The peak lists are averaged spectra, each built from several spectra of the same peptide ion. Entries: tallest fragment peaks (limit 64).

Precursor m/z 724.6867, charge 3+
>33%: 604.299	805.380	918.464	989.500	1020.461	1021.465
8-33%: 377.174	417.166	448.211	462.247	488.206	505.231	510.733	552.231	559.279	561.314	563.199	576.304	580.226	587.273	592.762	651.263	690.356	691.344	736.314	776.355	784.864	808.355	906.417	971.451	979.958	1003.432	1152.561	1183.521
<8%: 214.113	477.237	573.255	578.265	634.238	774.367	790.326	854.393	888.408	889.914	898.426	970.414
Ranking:
- VNYAGVSTNNYALDEVSEVK | 0.99
Monoisotopic mass: 2171.0382 Da | Matched intensity: 84% | Order not fixed by the main ion series: V1-N2, S7-N9, S17-K20
Ions assigned: 214.113 b2, 377.174 b3, 417.166 internal-STNN, 448.211 b4, 462.247 y4, 477.237 a5, 488.206 b5-NH3, 505.231 b5, 561.314 y5, 576.304 a6, 587.273 b6-NH3, 604.299 b6, 690.356 y6, 774.367 b8-H2O, 776.355 y14-NH3++, 784.864 y14++, 805.380 y7, 854.393 y16-NH3++, 888.408 b9-H2O, 889.914 y17-NH3++, 898.426 y17++, 906.417 b9, 918.464 y8, 971.451 y18-NH3++, 979.958 y18++, 989.500 y9, 1003.432 b10-NH3, 1020.461 b10, 1021.465 b10 M+1, 1152.561 y10, 1183.521 b11

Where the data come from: This sample is of Zea mays origin. Fragmentation used: CID.